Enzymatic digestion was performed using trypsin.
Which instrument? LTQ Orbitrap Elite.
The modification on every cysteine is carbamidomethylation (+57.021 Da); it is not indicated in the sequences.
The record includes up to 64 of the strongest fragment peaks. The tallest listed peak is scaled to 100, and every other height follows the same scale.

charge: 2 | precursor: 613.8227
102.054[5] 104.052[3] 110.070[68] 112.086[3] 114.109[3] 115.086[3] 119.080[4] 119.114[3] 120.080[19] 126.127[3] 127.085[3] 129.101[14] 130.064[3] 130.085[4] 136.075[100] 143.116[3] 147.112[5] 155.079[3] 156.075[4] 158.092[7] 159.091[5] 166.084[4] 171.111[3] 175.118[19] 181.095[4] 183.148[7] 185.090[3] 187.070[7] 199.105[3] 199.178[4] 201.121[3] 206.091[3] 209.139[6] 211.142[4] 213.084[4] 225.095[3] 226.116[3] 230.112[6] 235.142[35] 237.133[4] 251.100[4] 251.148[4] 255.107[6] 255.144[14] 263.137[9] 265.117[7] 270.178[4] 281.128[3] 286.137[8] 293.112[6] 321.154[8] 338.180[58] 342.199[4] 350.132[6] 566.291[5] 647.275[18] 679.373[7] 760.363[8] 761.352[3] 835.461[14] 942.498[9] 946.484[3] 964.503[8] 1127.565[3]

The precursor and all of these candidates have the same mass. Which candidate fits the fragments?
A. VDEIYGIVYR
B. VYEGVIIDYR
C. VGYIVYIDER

Option: B; peptide: VYEGVIIDYR.

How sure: firm
Peak assignments: 102.054 = Imm-E | 112.086 = Imm-R-17 | 136.075 = Imm-Y | 158.092 = y1-17 | 175.118 = y1 | 187.070 = EG internal | 235.142 = a2 | 263.137 = b2 | 265.117 = YE-28 internal | 270.178 = GVI internal | 286.137 = EGV internal | 293.112 = YE internal | 321.154 = y2-17 | 338.180 = y2 | 342.199 = IID internal | 350.132 = YEG internal | 566.291 = y4 | 679.373 = y5 | 835.461 = y7 | 946.484 = y8-18 | 964.503 = y8 | 1127.565 = y9